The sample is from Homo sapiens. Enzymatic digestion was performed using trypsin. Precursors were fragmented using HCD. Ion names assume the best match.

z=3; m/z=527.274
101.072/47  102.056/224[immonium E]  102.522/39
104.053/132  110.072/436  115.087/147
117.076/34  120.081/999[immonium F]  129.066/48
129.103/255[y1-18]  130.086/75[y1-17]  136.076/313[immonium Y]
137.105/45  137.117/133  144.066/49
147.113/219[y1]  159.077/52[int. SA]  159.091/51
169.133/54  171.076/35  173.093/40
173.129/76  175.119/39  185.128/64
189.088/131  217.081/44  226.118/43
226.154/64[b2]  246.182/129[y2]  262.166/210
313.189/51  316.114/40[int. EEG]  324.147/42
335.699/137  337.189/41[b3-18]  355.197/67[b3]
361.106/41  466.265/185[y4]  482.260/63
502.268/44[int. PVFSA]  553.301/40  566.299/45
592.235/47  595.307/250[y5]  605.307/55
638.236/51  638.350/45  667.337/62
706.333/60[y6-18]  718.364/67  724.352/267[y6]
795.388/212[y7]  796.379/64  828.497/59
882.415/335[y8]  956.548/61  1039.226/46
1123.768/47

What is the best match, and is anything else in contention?
PKEPVFSAEEGYVK (prob. 99%)

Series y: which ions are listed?
y1, y2, y4, y5, y6, y7 and y8.

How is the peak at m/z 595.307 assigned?
m/z 595.307 corresponds to y5, i.e. the last 5 residues (EGYVK), charge 1+.

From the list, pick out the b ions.
b2 and b3.

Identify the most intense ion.
The peak at m/z 120.081 is assigned to immonium F, which represents the immonium ion of phenylalanine.